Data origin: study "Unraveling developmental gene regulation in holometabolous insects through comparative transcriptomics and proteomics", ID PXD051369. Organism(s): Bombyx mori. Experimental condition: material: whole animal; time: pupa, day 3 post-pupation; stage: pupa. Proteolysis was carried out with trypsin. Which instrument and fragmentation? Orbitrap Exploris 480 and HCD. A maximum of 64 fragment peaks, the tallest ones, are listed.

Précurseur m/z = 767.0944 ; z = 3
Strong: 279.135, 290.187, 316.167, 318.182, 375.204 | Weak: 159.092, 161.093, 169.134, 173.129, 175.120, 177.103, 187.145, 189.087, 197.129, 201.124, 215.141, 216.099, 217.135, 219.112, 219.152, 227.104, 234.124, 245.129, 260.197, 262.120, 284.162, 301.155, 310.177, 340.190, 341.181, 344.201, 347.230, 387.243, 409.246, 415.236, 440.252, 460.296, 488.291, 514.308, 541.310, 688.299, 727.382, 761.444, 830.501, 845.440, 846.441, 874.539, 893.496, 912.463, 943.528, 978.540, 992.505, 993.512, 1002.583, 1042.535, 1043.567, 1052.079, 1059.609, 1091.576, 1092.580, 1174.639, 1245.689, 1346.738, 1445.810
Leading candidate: VPFAVPDKVTWGQLAETLSLK (99%)
Elemental formula: C108H171N25O30 | Calculated mass: 2298.2624 Da | Share of listed intensity explained: 39% | Bonds covered: 13 of 20
Peak labels:
y2: 260.197
y3: 347.230
y7: 761.444
y8: 874.539
y9: 1002.583
y10: 1059.609
y11: 1245.689
y12: 1346.738
y13: 1445.810
y16++: 893.496
y18++: 978.540
y19++: 1052.079
b2: 197.129
b3: 344.201
b4: 415.236
b5: 514.308
y19-NH3++: 1043.567
a2: 169.134
a4: 387.243
int(PFA): 316.167
int(FAV): 318.182
int(PDK): 341.181
int(VPDK): 440.252
int(PDKVTW): 727.382
W immonium: 159.092